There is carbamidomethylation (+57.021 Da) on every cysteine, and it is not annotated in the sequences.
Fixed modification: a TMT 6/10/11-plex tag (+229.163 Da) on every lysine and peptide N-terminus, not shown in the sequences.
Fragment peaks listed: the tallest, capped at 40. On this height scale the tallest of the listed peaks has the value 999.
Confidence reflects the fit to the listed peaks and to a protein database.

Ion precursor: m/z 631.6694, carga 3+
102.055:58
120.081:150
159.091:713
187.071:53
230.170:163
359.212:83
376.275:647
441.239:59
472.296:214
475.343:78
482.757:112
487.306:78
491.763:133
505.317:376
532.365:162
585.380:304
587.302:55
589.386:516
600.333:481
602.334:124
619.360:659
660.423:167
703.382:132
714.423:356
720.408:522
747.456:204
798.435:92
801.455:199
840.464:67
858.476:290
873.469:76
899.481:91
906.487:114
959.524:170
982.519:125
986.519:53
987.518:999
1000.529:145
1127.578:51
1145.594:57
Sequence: EIIESGEWTNEK (prob. 99%)
Modified residues: only the fixed ones; Chemical formula: C78[13C]8H135N17[15N]2O28; Precursor error: -3.7 ppm; Bond coverage: 11 of 11
Fragment assignments:
102.055:58 <imm(E)>
120.081:150 <?>
159.091:713 <imm(W)>
187.071:53 <int(GE)>
230.170:163 <cleaved tag>
359.212:83 <b1>
376.275:647 <y1>
441.239:59 <?>
472.296:214 <b2>
475.343:78 <?>
482.757:112 <?>
487.306:78 <y2-H2O>
491.763:133 <?>
505.317:376 <y2>
532.365:162 <?>
585.380:304 <b3>
587.302:55 <?>
589.386:516 <?>
600.333:481 <?>
602.334:124 <y3-NH3>
619.360:659 <y3>
660.423:167 <?>
703.382:132 <y4-NH3>
714.423:356 <b4>
720.408:522 <y4>
747.456:204 <?>
798.435:92 <?>
801.455:199 <b5>
840.464:67 <b6-H2O>
858.476:290 <b6>
873.469:76 <?>
899.481:91 <?>
906.487:114 <y5>
959.524:170 <a7>
982.519:125 <?>
986.519:53 <?>
987.518:999 <b7>
1000.529:145 <?>
1127.578:51 <?>
1145.594:57 <?>

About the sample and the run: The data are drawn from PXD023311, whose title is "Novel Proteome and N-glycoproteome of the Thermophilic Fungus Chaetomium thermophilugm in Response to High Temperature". The sample was obtained from Thermochaetoides thermophila. Sample conditions: strain: CGMCC 3.17990; material: mycelium; medium: CCM medium; time: 3 days growth; temperature: 30, 50 and 55 °C mixed in one TMT set; fraction: 5. The proteins were cleaved with trypsin. Run on Q Exactive Plus, fragmented with HCD.